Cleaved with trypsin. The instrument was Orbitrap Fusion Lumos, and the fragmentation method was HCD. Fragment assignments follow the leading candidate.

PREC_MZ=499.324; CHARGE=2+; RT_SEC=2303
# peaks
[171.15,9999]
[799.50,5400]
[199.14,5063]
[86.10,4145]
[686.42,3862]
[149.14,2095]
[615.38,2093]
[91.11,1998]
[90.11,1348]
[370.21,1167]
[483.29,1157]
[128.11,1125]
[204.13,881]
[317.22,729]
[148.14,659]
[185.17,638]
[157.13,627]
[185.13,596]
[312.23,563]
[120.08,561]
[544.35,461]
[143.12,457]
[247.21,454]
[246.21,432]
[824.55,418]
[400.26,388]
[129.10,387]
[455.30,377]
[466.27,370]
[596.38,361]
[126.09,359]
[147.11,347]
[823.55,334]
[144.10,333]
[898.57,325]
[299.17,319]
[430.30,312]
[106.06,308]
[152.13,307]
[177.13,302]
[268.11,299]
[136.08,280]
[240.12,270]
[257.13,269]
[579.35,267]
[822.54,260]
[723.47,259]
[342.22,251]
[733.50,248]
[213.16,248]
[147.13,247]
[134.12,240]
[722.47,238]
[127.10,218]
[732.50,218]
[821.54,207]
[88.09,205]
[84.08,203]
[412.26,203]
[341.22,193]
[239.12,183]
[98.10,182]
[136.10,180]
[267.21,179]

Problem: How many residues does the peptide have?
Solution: Length: 10 residues.

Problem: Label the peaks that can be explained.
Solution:
immonium K-NH3 84.08
immonium L/I 86.10
y1-H2O 129.10
y1 147.11
int. IA-CO 157.13
a2 171.15
int. IA 185.13
int. VI-CO 185.17
b2 199.14
y2 204.13
int. VI 213.16
int. AAN 257.13
int. ANL 299.17
b3 312.23
y3 317.22
int. NLI 341.22
int. IAAN 370.21
y8++ 400.26
int. ANLI 412.26
y4 430.30
y5 544.35
y6 615.38
y7 686.42
y8 799.50
y9 898.57

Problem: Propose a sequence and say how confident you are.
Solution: VVIAANLIGK 0.99